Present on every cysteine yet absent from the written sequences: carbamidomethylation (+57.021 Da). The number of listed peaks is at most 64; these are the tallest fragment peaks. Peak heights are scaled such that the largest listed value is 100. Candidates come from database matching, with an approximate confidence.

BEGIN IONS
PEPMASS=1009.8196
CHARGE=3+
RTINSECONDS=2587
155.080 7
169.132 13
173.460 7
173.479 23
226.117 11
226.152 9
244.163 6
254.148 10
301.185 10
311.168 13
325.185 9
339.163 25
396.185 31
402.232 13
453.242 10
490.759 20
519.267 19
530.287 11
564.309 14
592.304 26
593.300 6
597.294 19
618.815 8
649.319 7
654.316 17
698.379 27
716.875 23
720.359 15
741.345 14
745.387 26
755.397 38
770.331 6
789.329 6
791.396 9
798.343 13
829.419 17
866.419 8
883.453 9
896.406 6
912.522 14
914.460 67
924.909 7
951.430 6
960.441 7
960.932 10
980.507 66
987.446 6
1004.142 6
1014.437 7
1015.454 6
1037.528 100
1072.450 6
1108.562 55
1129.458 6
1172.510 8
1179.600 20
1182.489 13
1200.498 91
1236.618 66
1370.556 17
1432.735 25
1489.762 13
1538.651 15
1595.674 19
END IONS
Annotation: y2 at 244.163; y3 at 301.185; y4 at 402.232; y6 at 530.287; y8 at 698.379; y9 at 755.397; y10 at 883.453; y11 at 980.507; y11++ at 490.759; y12 at 1037.528; y12++ at 519.267; y13 at 1108.562; y14 at 1179.600; y15 at 1236.618; y15++ at 618.815; y17 at 1432.735; y17++ at 716.875; y18 at 1489.762; y18++ at 745.387; y20++ at 829.419; y22++ at 914.460; b12 at 1072.450; b13 at 1129.458; b14 at 1200.498; b16 at 1370.556; b18 at 1538.651; b19 at 1595.674; b19++ at 798.343; b21++ at 896.406; b22++ at 924.909; b23++ at 960.441; y2-H2O at 226.152; y10-NH3 at 866.419; b14-H2O at 1182.489; b19-H2O++ at 789.329; b23-H2O++ at 951.430; b24-NH3++ at 987.446; b25-H2O++ at 1015.454; a14 at 1172.510; parent-NH3+++ at 1004.142; int. GP at 155.080; int. PQ at 226.117; int. GPV at 254.148; int. GPVG at 311.168; int. AGPV at 325.185; int. AP[Oxidation]GP at 339.163; int. P[Oxidation]GPAG at 396.185; int. PVGAAG at 453.242
Candidate sequences:
1) GETGDSGPKGDAGAP[Oxidation]GPAGPVGAAGPQGPAGATGPK [0.70]
Observed mass: 3026.437 Da

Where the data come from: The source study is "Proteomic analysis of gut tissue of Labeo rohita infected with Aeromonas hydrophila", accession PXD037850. The sample derives from Labeo rohita. The sample: material: intestine tissue; treatment: vehicle (PBS injection); time: 48 hours post infection. The digestion used trypsin. The spectra come from Orbitrap Fusion, and fragmentation was by HCD.